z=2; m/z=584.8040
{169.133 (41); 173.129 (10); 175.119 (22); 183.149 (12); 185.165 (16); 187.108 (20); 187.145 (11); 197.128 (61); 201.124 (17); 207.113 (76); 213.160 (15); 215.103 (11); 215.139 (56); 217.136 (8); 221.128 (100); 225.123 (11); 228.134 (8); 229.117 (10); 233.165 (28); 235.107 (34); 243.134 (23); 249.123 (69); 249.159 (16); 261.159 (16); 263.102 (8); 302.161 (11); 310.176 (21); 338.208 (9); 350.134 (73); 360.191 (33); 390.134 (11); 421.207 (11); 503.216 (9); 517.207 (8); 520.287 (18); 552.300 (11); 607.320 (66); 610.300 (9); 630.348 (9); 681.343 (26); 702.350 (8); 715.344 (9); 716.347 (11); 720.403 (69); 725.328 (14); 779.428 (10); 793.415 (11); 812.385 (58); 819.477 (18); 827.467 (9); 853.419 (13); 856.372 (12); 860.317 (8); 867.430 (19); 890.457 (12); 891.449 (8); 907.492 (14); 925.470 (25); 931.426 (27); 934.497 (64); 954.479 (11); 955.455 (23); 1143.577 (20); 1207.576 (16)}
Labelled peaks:
| m/z | ion |
|---|---|
| 175.119 | y1+ |
| 207.113 | a2+ |
| 235.107 | b2+ |
| 350.134 | b3+ |
| 520.287 | y4+ |
| 607.320 | y5+ |
| 720.403 | y6+ |
| 819.477 | y7+ |
| 934.497 | y8+ |
Match: SFDVISPTFR
Confidence: confident, 99%
Elemental formula: C54H81N13O16
Mass error: +0.9 ppm
Explained intensity: 29%
Bond coverage: 6 of 9
Protein: Lipid-A-disaccharide synthase (lpxB, O67420)
Species: Aquifex aeolicus
Neutral mass: 1167.593 Da
Stretches of unproven order: S1-F2, P7-F9

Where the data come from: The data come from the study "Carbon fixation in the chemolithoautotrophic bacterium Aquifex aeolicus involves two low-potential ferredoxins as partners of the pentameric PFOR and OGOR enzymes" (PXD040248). Sample from Aquifex aeolicus. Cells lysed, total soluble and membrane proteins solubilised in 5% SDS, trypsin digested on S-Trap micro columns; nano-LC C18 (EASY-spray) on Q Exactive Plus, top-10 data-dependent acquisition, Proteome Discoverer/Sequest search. Conditions of this sample: strain: VF5; material: cells; medium: SME mineral medium with thiosulfate under H2/CO2; time: late exponential phase; extract: total protein extract (5% SDS), S-Trap digestion. For digestion, trypsin was used. The spectra were recorded with HCD fragmentation.